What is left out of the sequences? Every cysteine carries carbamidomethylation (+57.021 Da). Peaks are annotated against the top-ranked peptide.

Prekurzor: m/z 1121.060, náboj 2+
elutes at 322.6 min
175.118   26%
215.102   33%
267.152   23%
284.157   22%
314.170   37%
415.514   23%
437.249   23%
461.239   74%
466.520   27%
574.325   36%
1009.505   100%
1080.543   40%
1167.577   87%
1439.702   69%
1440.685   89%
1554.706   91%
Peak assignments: y1 at 175.118; b2 at 215.102; b3 at 314.170; y3 at 437.249; b4 at 461.239; b5 at 574.325; y8 at 1009.505; y9 at 1080.543; y10 at 1167.577; y13 at 1439.702; y14 at 1554.706
Best match: DVVFLIDGSQSAGPE[+14.0157]FQYVR
Confidence in the match: 85%
Other candidates: something else - 15%
Molecular formula: C102H153N25O32 | Monoisotopic mass: 2240.1113 Da | Intensity explained: 77% | Backbone bonds with an ion: 11 of 19 | Protein match: Collagen alpha-3(VI) chain (COL6A3, P12111) | Neutral mass: 2240.105 Da | Stretches of unproven order: D1-V2, G8-Q10, G13-Q17, Y18-V19

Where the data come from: The biological material was derived from Homo sapiens. Conditions of this sample: strain: adipose tissue-derived mesenchymal stem cells (passage 4); material: small extracellular vesicles from culture supernatant; treatment: none (control); medium: serum-free advanced DMEM with GlutaMAX; time: 48 h conditioning; extract: ultracentrifugation-enriched small extracellular vesicles, tryptic digest. Proteins were cut into peptides with trypsin. The instrument used was Q Exactive HF.